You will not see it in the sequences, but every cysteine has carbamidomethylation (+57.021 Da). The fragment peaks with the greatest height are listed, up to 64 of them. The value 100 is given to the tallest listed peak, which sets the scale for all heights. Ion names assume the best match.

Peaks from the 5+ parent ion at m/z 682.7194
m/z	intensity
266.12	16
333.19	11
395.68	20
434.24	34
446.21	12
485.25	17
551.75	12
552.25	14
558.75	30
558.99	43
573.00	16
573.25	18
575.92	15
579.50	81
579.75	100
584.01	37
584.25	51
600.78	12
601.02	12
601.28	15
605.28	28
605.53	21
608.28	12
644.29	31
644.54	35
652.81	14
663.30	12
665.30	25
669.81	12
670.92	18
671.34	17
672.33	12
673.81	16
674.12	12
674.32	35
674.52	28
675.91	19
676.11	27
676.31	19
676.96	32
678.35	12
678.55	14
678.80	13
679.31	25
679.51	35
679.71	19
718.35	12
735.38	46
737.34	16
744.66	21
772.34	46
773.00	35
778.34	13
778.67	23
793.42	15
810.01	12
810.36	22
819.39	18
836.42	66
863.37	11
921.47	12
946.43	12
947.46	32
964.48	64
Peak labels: 333.19 [y3 +TGR] | 434.24 [y4 +T] | 678.35 [y6 +SR[Deamidated]] | 735.38 [y7 +G] | 836.42 [y8 +T] | 964.48 [y9 +Q] | 266.12 [b2 +HQ] | 605.28 [b5 +TTH] | 395.68 [b7^2+ +GQ] | 446.21 [b8^2+ +T] | 863.37 [b16^2+] | 575.92 [b16^3+] | 744.66 [b21^3+] | 778.34 [b22^3+ +T] | 718.35 [y7-NH3] | 819.39 [y8-NH3] | 947.46 [y9-NH3] | 644.29 [b6-H2O] | 679.31 [precursor-NH3^5+] | 608.28 [PSHGQT internal] | 679.51 [precursor-NH3^5+ isotope] | 778.67 [b22^3+ isotope]
Best match: HQTTHGQTGDTTEHGHPSHGQTIQTGSR[Deamidated]TTGR, probability 40%; else none of these, probability 60%

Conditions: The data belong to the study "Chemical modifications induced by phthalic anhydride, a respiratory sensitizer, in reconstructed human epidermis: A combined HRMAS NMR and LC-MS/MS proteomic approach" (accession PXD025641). This one is from Homo sapiens. Recorded for this sample: material: reconstructed human epidermis. enzyme=trypsin. The instrument used was Q Exactive HF.